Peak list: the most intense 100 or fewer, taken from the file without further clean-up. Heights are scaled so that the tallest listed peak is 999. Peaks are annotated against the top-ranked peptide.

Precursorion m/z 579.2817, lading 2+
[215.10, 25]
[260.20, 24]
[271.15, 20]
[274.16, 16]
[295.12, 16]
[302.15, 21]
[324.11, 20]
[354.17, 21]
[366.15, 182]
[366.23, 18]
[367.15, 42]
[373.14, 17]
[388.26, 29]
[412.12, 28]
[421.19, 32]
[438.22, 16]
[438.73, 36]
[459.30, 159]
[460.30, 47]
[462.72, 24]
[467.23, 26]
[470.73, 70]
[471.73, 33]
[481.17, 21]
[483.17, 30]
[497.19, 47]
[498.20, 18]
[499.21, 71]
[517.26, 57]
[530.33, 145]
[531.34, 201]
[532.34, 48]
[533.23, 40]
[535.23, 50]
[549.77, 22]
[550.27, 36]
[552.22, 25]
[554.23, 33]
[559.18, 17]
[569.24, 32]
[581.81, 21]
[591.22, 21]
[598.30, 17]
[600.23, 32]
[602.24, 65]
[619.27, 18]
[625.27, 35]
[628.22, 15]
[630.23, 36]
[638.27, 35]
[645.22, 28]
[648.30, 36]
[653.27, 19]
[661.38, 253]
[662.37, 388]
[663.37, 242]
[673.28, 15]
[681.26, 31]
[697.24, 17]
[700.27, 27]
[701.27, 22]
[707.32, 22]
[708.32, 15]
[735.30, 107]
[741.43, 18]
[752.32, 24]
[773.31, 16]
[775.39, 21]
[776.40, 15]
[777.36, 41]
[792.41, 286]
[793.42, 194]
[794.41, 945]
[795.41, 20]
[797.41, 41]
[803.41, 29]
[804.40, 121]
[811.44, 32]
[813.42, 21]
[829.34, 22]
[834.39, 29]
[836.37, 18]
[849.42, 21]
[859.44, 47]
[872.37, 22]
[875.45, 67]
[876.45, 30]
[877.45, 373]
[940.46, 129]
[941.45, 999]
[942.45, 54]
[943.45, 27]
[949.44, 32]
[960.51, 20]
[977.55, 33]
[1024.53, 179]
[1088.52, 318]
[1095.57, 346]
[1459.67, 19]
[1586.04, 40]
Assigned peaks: {"260.20": "y2 +IK", "388.26": "y3 +Q", "459.30": "y4 +A", "530.33": "y5 +A", "661.38": "y6 +M", "792.41": "y7 +M", "366.15": "b3 +AFM[Oxidation]", "497.19": "b4 +M", "775.39": "y7-NH3", "875.45": "y8-CH4SO", "681.26": "b6-H2O", "460.30": "y4 isotope", "498.20": "b4 isotope", "776.40": "y7-NH3 isotope", "793.42": "y7 isotope", "876.45": "y8-CH4SO isotope"}
Peptide matches: {"AFM[Oxidation]MMAAQIK": 0.99}
Modifications: oxidation on M3 | Chemical formula: C50H84N12O13S3 | Mass error: +3.9 ppm | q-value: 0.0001 | Stretches of unproven order: A1-M3, I9-K10

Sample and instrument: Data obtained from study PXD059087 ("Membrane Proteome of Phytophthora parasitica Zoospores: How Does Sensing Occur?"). The sample analysed here came from Phytophthora nicotianae. Experimental condition: material: zoospore flagella membrane fraction; time: zoospore stage; medium: V8 liquid medium, then 2% water agar for 7 days, zoospores released in water; extract: membrane-enriched (Mem-PER), SDS-PAGE gel band in-gel tryptic digest. The enzyme used for digestion was trypsin. MS instrument: timsTOF Pro.